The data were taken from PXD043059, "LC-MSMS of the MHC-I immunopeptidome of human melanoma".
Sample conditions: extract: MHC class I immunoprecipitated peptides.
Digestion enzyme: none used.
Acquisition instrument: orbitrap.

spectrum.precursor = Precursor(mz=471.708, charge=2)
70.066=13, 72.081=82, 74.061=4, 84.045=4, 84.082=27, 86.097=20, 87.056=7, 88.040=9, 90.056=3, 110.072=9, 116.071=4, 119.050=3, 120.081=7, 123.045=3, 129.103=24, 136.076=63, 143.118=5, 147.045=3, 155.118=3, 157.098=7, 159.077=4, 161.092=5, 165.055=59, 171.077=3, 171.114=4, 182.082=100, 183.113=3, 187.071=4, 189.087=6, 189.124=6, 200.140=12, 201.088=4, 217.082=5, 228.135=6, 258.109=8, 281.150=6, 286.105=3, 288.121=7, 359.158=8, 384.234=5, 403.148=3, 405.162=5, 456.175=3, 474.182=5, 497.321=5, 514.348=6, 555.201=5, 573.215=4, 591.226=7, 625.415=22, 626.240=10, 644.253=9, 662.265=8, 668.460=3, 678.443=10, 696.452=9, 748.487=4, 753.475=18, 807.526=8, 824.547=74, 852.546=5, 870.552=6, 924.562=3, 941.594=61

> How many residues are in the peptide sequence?
The peptide has 9 residues.

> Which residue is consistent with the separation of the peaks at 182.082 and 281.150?
It works out to 99.068, which fits valine (V) (residue mass 99.068).

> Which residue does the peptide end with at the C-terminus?
Tyrosine (Y).

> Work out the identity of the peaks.
- y1, 182.082
- y2, 281.150
- b2, 189.087
- b4, 405.162
- b6, 591.226
- b7, 662.265
- b2-H2O, 171.077
- b3-H2O, 286.105
- b6-H2O, 573.215
- b7-H2O, 644.253
- a2, 161.092
- int GEA, 258.109
- int TGE, 288.121
- int TGEA, 359.158
- int DTGE, 403.148
- imm(V), 72.081
- imm(T), 74.061
- imm(E-H2O), 84.045
- imm(D), 88.040
- imm(Y), 136.076

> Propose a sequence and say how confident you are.
STDTGEAVY [almost certain]
Probable second peptide in the scan: NLRLKAGVA, charge 2, m/z 471.30; its peaks: y1 90.056, y2 189.124, b2 228.135, b3 384.234, b4 497.321, b5 625.415, b6 696.452, b7 753.475, b8 852.546